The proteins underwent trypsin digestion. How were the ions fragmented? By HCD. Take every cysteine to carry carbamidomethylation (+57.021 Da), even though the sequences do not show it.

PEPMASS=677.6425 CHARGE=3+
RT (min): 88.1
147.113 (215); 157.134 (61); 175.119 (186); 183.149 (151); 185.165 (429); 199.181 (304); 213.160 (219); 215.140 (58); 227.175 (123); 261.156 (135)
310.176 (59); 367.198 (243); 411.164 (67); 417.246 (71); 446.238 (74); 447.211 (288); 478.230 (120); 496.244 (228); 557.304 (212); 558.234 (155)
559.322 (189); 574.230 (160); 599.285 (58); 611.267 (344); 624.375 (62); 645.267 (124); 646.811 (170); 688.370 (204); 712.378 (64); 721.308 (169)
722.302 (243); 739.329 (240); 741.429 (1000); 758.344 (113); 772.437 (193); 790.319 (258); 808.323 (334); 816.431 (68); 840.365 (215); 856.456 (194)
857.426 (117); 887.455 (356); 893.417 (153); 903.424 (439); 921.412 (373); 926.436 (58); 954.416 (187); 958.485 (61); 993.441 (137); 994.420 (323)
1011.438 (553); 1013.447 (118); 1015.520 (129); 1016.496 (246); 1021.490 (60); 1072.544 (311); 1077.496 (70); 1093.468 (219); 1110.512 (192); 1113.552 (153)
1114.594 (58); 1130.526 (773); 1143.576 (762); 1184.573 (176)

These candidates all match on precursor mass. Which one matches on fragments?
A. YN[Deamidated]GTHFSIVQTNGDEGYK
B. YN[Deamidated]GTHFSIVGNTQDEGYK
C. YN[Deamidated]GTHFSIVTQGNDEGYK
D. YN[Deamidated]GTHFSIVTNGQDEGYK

B. Matched b and y ions stand at 11 for A, 16 for B, 11 for C and 13 for D.

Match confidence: 95%
Marked peaks: y1 at 147.113; y2 at 310.176; y3 at 367.198; int(N[Deamidated]GTH) at 411.164; y4-H2O at 478.230; y4 at 496.244; b5 at 574.230; y5 at 611.267; b12++ at 646.811; b6 at 721.308; y6-NH3 at 722.302; y6 at 739.329; b7-H2O at 790.319; b7 at 808.323; y7 at 840.365; a8 at 893.417; b8 at 921.412; y8 at 954.416; y9-H2O at 993.441; y9-NH3 at 994.420; y9 at 1011.438; b10 at 1077.496; y10-NH3 at 1093.468; y10 at 1110.512